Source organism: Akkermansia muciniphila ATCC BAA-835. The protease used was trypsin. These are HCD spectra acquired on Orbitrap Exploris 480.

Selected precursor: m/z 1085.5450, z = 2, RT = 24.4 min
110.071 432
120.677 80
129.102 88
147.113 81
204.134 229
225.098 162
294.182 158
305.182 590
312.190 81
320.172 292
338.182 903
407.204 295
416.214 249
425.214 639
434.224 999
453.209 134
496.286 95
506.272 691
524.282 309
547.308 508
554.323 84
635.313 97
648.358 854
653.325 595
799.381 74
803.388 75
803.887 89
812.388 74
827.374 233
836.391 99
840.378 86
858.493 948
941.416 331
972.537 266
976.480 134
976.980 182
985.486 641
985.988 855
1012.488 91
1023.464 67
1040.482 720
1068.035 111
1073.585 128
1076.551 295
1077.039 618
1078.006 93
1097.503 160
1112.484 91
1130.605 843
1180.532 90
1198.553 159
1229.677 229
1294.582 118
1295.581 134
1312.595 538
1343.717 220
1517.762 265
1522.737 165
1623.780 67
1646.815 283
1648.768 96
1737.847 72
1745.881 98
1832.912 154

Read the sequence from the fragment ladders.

The precursor m/z of 1085.5450 at charge 2+ translates to a neutral mass of 2169.075 Da.

y series, reading in from the C-terminus, initial value water plus a proton (19.018):
y1 147.113: +128.095 = K
y2 204.134: +57.021 = G
y3 305.182: +101.048 = T
y4 434.224: +129.042 = E
y5 547.308: +113.084 = L/I
y6 648.358: +101.050 = T
y8 858.493: +210.135 = a gap that may be L/I + P (this step gives no order)
y9 972.537: +114.044 = N
y10 1073.585: +101.048 = T
y11 1130.605: +57.020 = G
y12 1229.677: +99.072 = V
y13 1343.717: +114.040 = N
y(n) 1517.762: +174.045 = a gap that may be A + C, or S + S (this step gives no order)
y(n) 1646.815: +129.053 = E
y(n) 1745.881: +99.066 = V
y(n) 1832.912: +87.031 = S
From the last y ion to the whole peptide (MH+): 337.17 = residues left unassigned

b ions, from the N-terminus, starting at a proton (1.007):
b(n) 338.182: +337.175 = residues left unassigned
b(n) 425.214: +87.032 = S
b(n) 524.282: +99.068 = V
b(n) 653.325: +129.043 = E
b(n) 827.374: +174.049 = a gap that may be A + C, or S + S (this step gives no order)
b(n) 941.416: +114.042 = N
b(n) 1040.482: +99.066 = V
b(n) 1097.503: +57.021 = G
b(n) 1198.553: +101.050 = T
b(n) 1312.595: +114.042 = N
b(n) 1522.737: +210.142 = a gap that may be L/I + P (this step gives no order)
b(n) 1623.780: +101.043 = T

From these steps alone: [gap 337.175]SVE[gap 174.049]NVGTN[gap 210.142]TLETGK. L = Leu or Ile.

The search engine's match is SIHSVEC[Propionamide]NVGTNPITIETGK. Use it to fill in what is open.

SIH weighs 337.175, for the gap of 337.175.
C[Propionamide] weighs 174.046, for the gap of 174.049.
PI weighs 210.137, for the gap of 210.142.
Whole peptide: calculated 2169.074 Da, measured 2169.075.

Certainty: 90%
What each peak is:
- 434.22: y4
- 858.49: y8
- 338.18: b3
- 985.99: y18²⁺ iso1
- 648.36: y6
- 1130.61: y11
- 1040.48: b9
- 506.27: b5-H2O
- 985.49: y18²⁺
- 425.21: b4
- 1077.04: p-NH3²⁺
- 653.33: b6
- 305.18: y3
- 1312.60: b12
- 547.31: y5
- 110.07: immonium H
- 941.42: b8
- 524.28: b5
- 407.20: b4-H2O
- 320.17: b3-H2O
- 1646.82: y15
- 972.54: y9
- 1517.76: y14
- 416.21: y4-H2O
- 827.37: b7
- 204.13: y2
- 1229.68: y12
- 1343.72: y13
- 976.98: y18-NH3²⁺
- 1522.74: b14
- 225.10: int. HS
- 1097.50: b10
- 1198.55: b11
- 294.18: int. PIT-H2O
- 1832.91: y17
- 1295.58: b12-H2O iso1
- 976.48: y18-H2O²⁺
- 453.21: int. HSVE
- 1073.59: y10
- 1294.58: b12-H2O
- 1745.88: y16
- 635.31: b6-H2O
- 496.29: a5
- 1012.49: b19²⁺
- 1180.53: b11-H2O
- 803.89: b15-NH3²⁺
- 129.10: y1-H2O
- 312.19: int. PIT
- 147.11: y1
- 803.39: b15-H2O²⁺
- 799.38: a7
- 812.39: b15²⁺
- 1623.78: b15
- 1023.46: b9-NH3